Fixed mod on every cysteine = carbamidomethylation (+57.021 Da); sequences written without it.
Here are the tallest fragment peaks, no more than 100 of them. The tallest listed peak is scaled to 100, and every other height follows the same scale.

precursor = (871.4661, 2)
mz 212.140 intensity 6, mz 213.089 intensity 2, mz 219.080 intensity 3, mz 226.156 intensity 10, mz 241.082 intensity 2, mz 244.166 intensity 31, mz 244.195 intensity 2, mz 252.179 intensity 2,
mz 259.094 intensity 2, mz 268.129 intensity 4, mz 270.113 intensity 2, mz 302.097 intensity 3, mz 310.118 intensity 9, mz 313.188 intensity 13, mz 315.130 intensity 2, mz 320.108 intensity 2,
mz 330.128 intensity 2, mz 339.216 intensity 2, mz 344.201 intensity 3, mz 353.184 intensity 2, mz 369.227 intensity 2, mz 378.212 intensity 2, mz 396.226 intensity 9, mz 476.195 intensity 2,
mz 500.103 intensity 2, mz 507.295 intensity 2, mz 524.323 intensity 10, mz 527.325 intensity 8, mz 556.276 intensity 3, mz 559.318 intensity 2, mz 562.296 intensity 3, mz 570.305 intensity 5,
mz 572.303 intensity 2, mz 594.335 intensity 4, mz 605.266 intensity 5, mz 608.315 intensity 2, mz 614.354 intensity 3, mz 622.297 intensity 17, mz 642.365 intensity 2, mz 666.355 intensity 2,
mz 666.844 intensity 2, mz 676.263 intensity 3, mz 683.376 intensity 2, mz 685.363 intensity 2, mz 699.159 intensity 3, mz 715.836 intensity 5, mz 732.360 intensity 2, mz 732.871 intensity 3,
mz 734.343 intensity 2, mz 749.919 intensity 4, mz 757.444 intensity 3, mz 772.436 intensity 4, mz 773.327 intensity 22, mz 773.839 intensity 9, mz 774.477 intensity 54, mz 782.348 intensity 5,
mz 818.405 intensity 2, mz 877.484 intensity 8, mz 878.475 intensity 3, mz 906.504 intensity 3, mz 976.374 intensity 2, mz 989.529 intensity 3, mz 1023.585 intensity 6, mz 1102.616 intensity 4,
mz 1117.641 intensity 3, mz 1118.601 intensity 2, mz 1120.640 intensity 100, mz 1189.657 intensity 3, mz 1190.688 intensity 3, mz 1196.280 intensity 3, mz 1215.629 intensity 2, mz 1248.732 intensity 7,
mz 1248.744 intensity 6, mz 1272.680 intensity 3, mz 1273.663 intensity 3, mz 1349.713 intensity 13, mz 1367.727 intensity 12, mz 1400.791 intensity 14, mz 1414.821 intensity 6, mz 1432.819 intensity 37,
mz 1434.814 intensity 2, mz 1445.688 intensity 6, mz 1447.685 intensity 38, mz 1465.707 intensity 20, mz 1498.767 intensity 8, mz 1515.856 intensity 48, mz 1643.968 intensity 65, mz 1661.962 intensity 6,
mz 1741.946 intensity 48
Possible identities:
- KT[Phospho]PSKPPAQLSPSVPK | 99%
Elemental formula: C75H129N20O25P
Precursor error: +0.1 ppm
Protein match: DNA repair protein XRCC1 (XRCC1, P18887)
Order taken from the database: K1-T2, P3-S4, P7-L10, P12-V14, P15-K16
Identified fragments:
212.140,b2-H3PO4
226.156,y2-H2O
244.166,y2
310.118,b2
313.188,int. PSK
396.226,b4-H3PO4
476.195,b4-H2O
507.295,int. PSKPP
524.323,b5-H3PO4
527.325,y5
556.276,b10-NH3^2
559.318,b11-H3PO4^2
605.266,b5-NH3
608.315,b11^2
614.354,y6
622.297,b5
1023.585,y10
1102.616,y11-H2O
1117.641,b11-H3PO4
1120.640,y11
1215.629,b11
1248.732,y12
1400.791,b14-H3PO4
1414.821,y14-H2O
1432.819,y14
1498.767,b14
1515.856,y15-H3PO4

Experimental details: The sample analysed here came from Homo sapiens. Enzyme used for proteolysis: trypsin. Acquisition instrument: Q Exactive HF-X. Where isotope peaks gave a fragment's charge, it was converted to its singly charged m/z.